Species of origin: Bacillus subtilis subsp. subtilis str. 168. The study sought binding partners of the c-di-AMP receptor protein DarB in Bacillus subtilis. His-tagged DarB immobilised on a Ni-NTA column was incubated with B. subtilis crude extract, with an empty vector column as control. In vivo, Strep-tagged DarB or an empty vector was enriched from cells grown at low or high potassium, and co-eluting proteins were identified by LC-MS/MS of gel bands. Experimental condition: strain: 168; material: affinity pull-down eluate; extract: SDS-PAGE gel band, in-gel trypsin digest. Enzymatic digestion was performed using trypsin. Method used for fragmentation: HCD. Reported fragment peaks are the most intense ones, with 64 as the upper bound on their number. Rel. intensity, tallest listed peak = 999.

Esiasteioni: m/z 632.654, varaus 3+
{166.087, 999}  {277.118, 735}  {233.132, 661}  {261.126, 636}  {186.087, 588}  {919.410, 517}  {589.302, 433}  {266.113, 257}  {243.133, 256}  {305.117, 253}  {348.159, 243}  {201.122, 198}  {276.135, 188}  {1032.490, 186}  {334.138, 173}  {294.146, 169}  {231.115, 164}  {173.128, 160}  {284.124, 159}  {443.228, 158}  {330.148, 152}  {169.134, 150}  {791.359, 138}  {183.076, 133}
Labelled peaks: {"y1+": 166.087, "y2+": 294.146, "b2+": 261.126, "b3+": 348.159, "b5+": 589.302, "b7+": 791.359, "b8+": 919.410, "b9+": 1032.490, "y2-H2O+": 276.135, "y2-NH3+": 277.118, "y3-NH3+": 334.138, "b3-H2O+": 330.148, "b4-H2O+": 443.228, "a2+": 233.132, "internal-IS-CO": 173.128, "internal-GQ": 186.087, "internal-IS": 201.122, "internal-LE": 243.133}
Sequences that fit: {"M[Oxidation]ISLQSDQLLEATVGQF": 0.99}
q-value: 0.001 | Species: Bacillus subtilis | Neutral mass: 1894.940 Da | Specificity: one end was not made by the enzyme